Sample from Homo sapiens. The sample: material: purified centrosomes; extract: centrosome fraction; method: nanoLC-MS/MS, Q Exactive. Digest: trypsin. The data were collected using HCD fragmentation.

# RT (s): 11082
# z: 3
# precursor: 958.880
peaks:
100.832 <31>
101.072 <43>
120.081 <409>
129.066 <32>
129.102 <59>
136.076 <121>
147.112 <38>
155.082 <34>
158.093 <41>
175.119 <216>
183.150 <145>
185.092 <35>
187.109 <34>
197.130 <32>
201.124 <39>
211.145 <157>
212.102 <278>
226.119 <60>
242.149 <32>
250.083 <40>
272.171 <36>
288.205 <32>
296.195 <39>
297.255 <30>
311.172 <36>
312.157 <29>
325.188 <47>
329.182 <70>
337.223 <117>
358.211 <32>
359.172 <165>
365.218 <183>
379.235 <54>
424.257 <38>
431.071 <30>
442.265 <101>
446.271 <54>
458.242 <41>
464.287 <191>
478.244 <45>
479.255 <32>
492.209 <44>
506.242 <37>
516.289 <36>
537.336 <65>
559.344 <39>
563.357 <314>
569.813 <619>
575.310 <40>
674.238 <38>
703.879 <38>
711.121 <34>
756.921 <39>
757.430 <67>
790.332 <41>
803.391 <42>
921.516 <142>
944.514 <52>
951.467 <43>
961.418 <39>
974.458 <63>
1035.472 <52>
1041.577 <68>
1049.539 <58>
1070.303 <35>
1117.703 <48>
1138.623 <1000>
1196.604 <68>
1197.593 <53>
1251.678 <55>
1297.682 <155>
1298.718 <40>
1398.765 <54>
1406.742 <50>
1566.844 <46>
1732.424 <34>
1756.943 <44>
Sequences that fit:
- QSLLLPGPIVVPNFFLPPQQLEASLR via the M+1 peak (confidence 90%)
Mods: none
Formula: C136H217N33O35
Explained intensity: 69%
Cleavages seen: 11 of 25
From protein: C2 domain-containing protein 3 (C2CD3, Q4AC94)
Protein's organism: Homo sapiens
Observed mass: 2873.618 Da (M+1 peak)
Explained peaks: y1 (175.119) | y2 (288.205) | y4 (446.271) | y5 (575.310) | y8 (944.514) | y9 (1041.577) | y10 (1138.623) | y10^2+ (569.813) | y12 (1398.765) | y15 (1756.943) | b3 (329.182) | b4 (442.265) | b11 (1117.703) | y1-17 (158.093) | y3-17 (358.211) | b3-18 (311.172) | b3-17 (312.157) | b4-18 (424.257) | b5-18 (537.336) | a1 (101.072) | PG internal (155.082) | LP-28 internal (183.150) | VP internal (197.130) | SL internal (201.124) | LP internal (211.145) | PN internal (212.102) | PQ internal (226.119) | QL internal (242.149) | VVP internal (296.195) | PNF internal (359.172) | LPGP internal (365.218) | VPNF internal (458.242) | PGPIV internal (464.287) | PNFF internal (506.242) | PGPIVV internal (563.357) | imm. F (120.081)